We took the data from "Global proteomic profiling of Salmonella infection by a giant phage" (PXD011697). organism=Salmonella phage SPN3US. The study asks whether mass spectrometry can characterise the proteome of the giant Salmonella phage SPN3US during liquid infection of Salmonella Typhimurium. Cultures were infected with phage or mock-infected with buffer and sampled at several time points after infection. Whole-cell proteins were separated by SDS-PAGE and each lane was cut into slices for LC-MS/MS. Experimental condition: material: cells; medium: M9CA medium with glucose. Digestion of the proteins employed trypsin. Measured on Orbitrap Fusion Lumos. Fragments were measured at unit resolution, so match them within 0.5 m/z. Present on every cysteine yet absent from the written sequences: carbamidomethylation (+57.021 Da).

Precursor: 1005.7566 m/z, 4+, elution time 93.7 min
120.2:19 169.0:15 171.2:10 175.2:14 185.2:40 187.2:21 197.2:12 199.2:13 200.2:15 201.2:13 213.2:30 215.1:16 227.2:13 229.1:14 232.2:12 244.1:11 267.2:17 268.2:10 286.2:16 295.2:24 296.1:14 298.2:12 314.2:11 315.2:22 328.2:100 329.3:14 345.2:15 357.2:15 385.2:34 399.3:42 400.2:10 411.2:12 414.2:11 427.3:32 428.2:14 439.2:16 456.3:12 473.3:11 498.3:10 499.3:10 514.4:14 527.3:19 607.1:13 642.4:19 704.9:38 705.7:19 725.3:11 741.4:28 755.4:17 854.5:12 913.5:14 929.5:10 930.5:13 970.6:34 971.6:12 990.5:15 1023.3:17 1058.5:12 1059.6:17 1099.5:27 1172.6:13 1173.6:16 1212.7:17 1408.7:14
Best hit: LVDVAQDLVVTEDDCGTHEGILMTPVIEGGDVKEPLR (0.99)
Modifications: only the fixed ones
Chemical formula: C172H283N45O61S2
Monoisotopic mass: 4018.9867 Da
Backbone bonds with an ion: 17 of 36
Observed mass: 4018.997 Da
Matched peaks:
y1	175.2
a2	185.2
b2	213.2
b3	328.2
y3	385.2
a4	399.3
b4	427.3
b5	498.3
y4	514.4
y11^2	607.1
y5	642.4
y13^2	704.9
b7 or y6	741.4
y14^2	755.4
b8	854.5
y8	913.5
y9	970.6
y9+i	971.6
y27^3	990.5
y28^3	1023.3
y10	1099.5
y11	1212.7
y13	1408.7